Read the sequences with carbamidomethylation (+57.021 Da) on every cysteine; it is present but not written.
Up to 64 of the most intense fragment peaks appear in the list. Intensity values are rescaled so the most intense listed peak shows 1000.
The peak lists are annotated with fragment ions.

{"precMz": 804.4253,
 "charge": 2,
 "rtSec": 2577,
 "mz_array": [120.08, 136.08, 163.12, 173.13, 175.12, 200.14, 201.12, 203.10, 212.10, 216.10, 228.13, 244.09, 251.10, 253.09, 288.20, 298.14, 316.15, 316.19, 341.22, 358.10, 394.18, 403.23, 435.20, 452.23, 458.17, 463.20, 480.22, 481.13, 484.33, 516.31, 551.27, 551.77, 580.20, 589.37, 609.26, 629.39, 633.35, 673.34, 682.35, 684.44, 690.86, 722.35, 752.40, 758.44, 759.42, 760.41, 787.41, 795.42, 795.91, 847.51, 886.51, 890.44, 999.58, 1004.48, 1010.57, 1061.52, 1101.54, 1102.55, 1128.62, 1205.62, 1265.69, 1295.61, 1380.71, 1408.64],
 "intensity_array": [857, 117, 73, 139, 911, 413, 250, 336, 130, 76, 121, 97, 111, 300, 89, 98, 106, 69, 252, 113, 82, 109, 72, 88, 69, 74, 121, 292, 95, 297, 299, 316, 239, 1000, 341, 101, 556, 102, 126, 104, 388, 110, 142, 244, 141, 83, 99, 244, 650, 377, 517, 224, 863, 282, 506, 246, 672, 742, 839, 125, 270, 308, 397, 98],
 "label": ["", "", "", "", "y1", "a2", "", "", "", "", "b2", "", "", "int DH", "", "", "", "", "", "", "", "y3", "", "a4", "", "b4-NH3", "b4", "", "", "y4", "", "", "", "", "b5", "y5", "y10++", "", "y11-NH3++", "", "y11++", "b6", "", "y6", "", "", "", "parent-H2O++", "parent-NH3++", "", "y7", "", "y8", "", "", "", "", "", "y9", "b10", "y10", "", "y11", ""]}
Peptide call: NIDHELQELLIDR
Assignment confidence: firm, 99%
Modifications: none; Elemental formula: C69H114N20O24; Monoisotopic mass: 1606.8315 Da; Precursor mass error: +2.8 ppm; Explained intensity: 46%; Cleavages seen: 10 of 12; Species: Homo sapiens; Observed mass: 1606.836 Da; Stretches of unproven order: N1-I2, I11-D12

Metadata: Organism: Homo sapiens. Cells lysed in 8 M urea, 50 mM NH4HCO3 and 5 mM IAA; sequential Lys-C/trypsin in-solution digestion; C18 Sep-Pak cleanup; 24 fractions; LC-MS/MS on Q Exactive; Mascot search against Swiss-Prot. Sample conditions: run type: fraction series; strain: Hep3B; material: cells; health: hepatocellular carcinoma; method: Q Exactive, data-dependent LC-MS/MS; fraction: fraction 2. Acquired with HCD fragmentation.